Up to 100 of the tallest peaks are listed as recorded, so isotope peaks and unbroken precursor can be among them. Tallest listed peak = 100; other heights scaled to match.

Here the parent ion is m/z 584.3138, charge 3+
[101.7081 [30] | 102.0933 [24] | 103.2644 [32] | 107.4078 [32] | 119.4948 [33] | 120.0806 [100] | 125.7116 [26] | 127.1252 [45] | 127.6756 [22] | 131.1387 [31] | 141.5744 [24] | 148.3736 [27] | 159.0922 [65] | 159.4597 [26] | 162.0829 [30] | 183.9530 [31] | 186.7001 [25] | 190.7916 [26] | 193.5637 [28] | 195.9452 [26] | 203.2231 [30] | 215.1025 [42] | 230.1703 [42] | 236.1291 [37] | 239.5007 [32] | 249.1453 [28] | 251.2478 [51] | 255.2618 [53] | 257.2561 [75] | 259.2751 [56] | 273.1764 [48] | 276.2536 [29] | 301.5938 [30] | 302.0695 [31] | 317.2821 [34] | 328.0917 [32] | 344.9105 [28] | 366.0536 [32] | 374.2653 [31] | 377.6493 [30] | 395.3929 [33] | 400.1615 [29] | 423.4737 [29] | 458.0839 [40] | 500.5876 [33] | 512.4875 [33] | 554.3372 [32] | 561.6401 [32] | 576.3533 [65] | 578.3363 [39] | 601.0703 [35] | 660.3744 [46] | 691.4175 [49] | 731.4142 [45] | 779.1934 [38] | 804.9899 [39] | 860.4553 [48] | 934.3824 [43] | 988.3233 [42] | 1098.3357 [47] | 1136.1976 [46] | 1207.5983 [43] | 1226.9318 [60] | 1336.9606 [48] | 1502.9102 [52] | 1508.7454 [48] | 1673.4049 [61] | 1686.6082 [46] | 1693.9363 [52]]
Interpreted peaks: 576.3533 = y3 +AEK(+229.16); 660.3744 = b4; 731.4142 = b5 +A; 860.4553 = b6 +E; 159.0922 = Imm-W; 230.1703 = tag ion; 127.1252 = reporter ion; 131.1387 = reporter ion
ID: (+229.16)-TTDLAEEWAEK(+229.16)
Certainty: strong
Not ruled out: none close
PTMs: a TMT 6/10/11-plex tag on the N-terminus and a TMT 6/10/11-plex tag on K11
Formula: C72[13C]8H125N15[15N]2O26
Calculated monoisotopic mass: 1749.9191 Da
Precursor error: +0.3 ppm
Share of listed intensity explained: 14%
Protein's organism: Mytilus galloprovincialis
Observed mass: 1749.920 Da

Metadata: The analysed material came from Mytilus galloprovincialis. Experimental condition: run type: fraction series; material: gills; mixed conditions: control, solvent control (acetone) and TDCPP 10 µg/L at 7 and 28 days; extract: high pH reversed-phase peptide fraction; fraction: fraction 3. Peptides were produced with trypsin as the protease. Instrument = LTQ Orbitrap Elite.